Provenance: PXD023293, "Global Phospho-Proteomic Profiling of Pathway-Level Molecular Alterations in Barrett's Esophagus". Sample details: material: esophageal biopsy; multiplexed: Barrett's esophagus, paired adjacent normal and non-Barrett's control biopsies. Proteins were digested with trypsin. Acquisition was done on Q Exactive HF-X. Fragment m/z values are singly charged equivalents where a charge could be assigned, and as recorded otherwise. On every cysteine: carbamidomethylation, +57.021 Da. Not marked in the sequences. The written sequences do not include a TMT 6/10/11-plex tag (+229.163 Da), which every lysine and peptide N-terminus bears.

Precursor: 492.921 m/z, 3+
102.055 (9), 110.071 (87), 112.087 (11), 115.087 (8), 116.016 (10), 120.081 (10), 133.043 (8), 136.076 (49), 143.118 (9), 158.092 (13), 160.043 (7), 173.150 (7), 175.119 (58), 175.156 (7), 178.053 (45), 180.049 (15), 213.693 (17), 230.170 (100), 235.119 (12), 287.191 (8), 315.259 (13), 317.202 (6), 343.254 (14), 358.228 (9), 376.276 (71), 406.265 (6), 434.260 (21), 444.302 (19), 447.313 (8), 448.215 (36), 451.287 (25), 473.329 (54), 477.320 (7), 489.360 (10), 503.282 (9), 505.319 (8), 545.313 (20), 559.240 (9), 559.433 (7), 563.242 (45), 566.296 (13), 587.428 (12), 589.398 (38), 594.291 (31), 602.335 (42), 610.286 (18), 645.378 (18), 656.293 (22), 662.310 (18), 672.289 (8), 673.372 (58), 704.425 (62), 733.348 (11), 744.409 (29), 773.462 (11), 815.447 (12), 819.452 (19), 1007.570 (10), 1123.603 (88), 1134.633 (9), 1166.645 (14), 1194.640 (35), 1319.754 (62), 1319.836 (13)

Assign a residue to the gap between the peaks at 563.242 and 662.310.
The peaks are 99.068 apart, matching valine (V) with residue mass 99.068.

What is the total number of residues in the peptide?
It has 13 residues.

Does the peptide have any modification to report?
Nope.

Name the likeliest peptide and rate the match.
SLDGAAAVDSADR
Confidence in the match: 0.99

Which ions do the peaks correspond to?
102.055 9 ?
110.071 87 ?
112.087 11 imm R-NH3
115.087 8 ?
116.016 10 ?
120.081 10 ?
133.043 8 ?
136.076 49 ?
143.118 9 ?
158.092 13 y1-NH3+
160.043 7 ?
173.150 7 ?
175.119 58 y1+
175.156 7 ?
178.053 45 ?
180.049 15 ?
213.693 17 ?
230.170 100 cleaved tag
235.119 12 ?
287.191 8 ?
315.259 13 ?
317.202 6 b1+
343.254 14 ?
358.228 9 ?
376.276 71 ?
406.265 6 ?
434.260 21 ?
444.302 19 ?
447.313 8 ?
448.215 36 y4+
451.287 25 ?
473.329 54 ?
477.320 7 ?
489.360 10 ?
503.282 9 ?
505.319 8 ?
545.313 20 b3+
559.240 9 ?
559.433 7 ?
563.242 45 y5+
566.296 13 ?
587.428 12 ?
589.398 38 ?
594.291 31 ?
602.335 42 b4+
610.286 18 ?
645.378 18 a5+
656.293 22 ?
662.310 18 y6+
672.289 8 ?
673.372 58 b5+
704.425 62 ?
733.348 11 y7+
744.409 29 b6+
773.462 11 ?
815.447 12 b7+
819.452 19 ?
1007.570 10 ?
1123.603 88 ?
1134.633 9 ?
1166.645 14 ?
1194.640 35 ?
1319.754 62 ?
1319.836 13 ?

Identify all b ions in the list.
b1, b3, b4, b5, b6 and b7.

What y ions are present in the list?
y1, y4, y5, y6 and y7.

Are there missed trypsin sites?
None were missed.